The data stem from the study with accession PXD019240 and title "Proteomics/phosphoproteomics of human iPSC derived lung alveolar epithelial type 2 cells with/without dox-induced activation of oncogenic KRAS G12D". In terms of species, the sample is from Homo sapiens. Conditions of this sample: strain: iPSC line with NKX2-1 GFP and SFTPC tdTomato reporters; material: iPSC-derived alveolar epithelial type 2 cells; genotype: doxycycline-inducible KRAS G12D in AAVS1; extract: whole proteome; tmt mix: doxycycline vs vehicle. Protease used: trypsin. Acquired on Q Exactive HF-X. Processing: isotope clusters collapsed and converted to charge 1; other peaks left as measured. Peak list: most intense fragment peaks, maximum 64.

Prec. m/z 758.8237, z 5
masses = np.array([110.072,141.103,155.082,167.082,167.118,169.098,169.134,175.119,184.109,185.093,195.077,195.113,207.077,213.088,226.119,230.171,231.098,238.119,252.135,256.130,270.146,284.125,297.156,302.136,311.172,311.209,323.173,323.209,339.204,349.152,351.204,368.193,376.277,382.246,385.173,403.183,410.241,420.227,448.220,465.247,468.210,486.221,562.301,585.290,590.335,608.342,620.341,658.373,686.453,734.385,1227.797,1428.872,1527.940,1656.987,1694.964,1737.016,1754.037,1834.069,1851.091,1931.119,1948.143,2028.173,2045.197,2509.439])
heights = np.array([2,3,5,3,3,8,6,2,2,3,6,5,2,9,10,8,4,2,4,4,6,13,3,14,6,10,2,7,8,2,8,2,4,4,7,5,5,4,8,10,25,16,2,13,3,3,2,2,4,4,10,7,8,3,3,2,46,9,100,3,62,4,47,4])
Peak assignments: 376.28 = y1, 686.45 = y4, 1227.80 = y7, 1428.87 = y9, 1527.94 = y10, 1656.99 = y11, 1754.04 = y12, 1851.09 = y13, 1948.14 = y14, 2045.20 = y15, 2509.44 = y20, 231.10 = b2, 302.14 = b3, 403.18 = b4, 1737.02 = y12-NH3, 1834.07 = y13-NH3, 1931.12 = y14-NH3, 2028.17 = y15-NH3, 213.09 = b2-H2O, 284.13 = b3-H2O, 385.17 = b4-H2O, 486.22 = b5-H2O, 585.29 = b6-H2O, 141.10 = int AP-CO, 155.08 = int PG, 167.08 = int PS-H2O, 167.12 = int PP-CO, 169.10 = int AP, 185.09 = int PS, 195.11 = int PP, 226.12 = int PAG, 238.12 = int TPG-H2O, 252.14 = int PGP, 256.13 = int TPG, 270.15 = int PAT, 297.16 = int APAG, 311.17 = int PVN, 339.20 = int VAPA, 351.20 = int PGPV, 368.19 = int GPVN, 465.25 = int PGPVN, 562.30 = int PGPVNP, 230.17 = intact tag
ID: [Acetyl]-STATTVAPAGIPATPGPVNPPPPEVSNPSK[TMT6plex]PGRK[TMT6plex] [fairly confident]
Theoretical neutral mass: 3789.0831 Da
Precursor error: -0.3 ppm
Share of listed intensity explained: 83%
Species: Homo sapiens
Observed mass: 3789.082 Da
Stretches of unproven order: S1-T2, T5-T14, P15-N19, S26-N27, P28-K30, P31-R33